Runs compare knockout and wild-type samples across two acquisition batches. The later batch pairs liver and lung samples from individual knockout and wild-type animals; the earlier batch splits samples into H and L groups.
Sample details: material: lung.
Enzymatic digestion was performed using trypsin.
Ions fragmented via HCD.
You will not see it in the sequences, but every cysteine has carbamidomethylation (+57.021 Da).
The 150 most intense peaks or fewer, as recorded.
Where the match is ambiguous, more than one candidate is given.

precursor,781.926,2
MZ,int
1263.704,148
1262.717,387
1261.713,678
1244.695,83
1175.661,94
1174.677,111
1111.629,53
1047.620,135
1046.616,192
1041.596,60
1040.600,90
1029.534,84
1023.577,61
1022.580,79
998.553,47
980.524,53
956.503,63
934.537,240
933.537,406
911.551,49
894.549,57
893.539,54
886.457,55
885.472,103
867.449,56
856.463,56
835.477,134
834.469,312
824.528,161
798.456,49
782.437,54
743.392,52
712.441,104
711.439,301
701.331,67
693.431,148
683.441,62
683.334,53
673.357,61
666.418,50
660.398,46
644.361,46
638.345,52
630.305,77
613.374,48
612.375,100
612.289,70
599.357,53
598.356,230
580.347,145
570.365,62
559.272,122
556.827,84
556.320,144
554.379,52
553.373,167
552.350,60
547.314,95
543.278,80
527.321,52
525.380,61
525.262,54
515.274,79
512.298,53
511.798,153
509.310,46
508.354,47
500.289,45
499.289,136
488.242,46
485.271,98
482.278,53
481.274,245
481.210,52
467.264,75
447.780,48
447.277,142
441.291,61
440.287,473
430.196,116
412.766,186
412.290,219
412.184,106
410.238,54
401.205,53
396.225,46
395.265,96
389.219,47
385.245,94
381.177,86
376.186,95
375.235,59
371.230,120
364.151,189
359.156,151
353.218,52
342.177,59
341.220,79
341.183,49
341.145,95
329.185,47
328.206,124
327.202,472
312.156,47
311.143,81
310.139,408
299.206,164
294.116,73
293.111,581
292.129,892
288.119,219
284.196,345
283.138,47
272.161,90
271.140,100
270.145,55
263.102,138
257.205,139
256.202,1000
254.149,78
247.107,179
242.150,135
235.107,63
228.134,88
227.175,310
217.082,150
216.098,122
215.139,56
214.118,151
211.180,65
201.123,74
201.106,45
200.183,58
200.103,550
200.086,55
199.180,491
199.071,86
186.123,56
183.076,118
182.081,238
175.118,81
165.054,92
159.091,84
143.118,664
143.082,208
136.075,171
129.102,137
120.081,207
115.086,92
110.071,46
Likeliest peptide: ILGGVISAISEAAAQY
Match probability: 0.99
Elemental formula: C70H115N17O23
Calculated mass: 1561.8352 Da
Intensity explained: 44%
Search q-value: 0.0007
Marked peaks:
* 136.075 = imm Y
* 182.081 = y1
* 199.180 = a2
* 200.183 = a2+i
* 214.118 = int GGV
* 227.175 = b2
* 228.134 = int LGG
* 254.149 = int ISA-18
* 256.202 = a3
* 257.205 = a3+i
* 271.140 = int AAQ
* 272.161 = int ISA
* 284.196 = b3
* 288.119 = int SEA
* 292.129 = y2-18
* 293.111 = y2-17
* 294.116 = y2-17+i
* 310.139 = y2
* 311.143 = y2+i
* 327.202 = int LGGV
* 328.206 = int LGGV+i
* 341.220 = b4
* 342.177 = int AAAQ
* 359.156 = int SEAA
* 364.151 = y3-17
* 371.230 = int VISA
* 381.177 = y3
* 385.245 = int ISAI
* 401.205 = int AISE
* 412.290 = a5
* 440.287 = b5
* 441.291 = b5+i
* 525.380 = a6
* 553.373 = b6
* 554.379 = b6+i
* 683.441 = a8
* 693.431 = b8-18
* 711.439 = b8
* 712.441 = b8+i
* 824.528 = b9
* 893.539 = b10-18
* 894.549 = b10-18+i
* 911.551 = b10
* 1022.580 = b11-18
* 1023.577 = b11-18+i
* 1040.600 = b11
* 1041.596 = b11+i
* 1111.629 = b12